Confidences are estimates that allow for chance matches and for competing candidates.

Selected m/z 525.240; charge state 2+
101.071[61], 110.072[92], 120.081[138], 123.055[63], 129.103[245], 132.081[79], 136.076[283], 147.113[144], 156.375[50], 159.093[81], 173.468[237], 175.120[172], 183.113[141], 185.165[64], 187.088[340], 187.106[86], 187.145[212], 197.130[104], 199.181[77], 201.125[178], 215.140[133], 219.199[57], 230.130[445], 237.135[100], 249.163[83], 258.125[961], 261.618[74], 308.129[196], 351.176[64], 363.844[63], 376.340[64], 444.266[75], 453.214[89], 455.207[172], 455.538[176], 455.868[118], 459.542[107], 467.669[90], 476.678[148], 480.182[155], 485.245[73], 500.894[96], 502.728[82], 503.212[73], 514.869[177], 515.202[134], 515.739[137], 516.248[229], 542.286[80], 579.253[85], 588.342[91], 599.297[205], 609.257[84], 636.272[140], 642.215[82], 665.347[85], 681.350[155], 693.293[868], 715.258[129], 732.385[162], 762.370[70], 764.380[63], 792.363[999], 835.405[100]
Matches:
1. AWVGGVGDC(+58.01)K (confidence 99%)
PTMs: carboxymethylation on C9 | Elemental formula: C45H68N12O15S | Theoretical neutral mass: 1048.4648 Da | Explained intensity: 43% | Cleavages seen: 7 of 9 | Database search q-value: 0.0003 | Protein's organism: Sus scrofa | Stretches of unproven order: A1-W2, G7-D8
Fragment ions: y(1)-18 129.103; y(1) 147.113; imm(W) 159.093; a(2) 230.130; b(2) 258.125; y(2) 308.129; y(4) 480.182; precursor-18^2 516.248; y(5) 579.253; y(6) 636.272; y(7) 693.293; y(8) 792.363

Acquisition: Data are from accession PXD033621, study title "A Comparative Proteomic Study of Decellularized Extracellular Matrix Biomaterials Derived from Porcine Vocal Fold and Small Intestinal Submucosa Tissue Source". Sample origin: Sus scrofa. The sample: material: vocal fold; treatment: native (not decellularized). The enzyme used for digestion was trypsin. The data come from Orbitrap Fusion.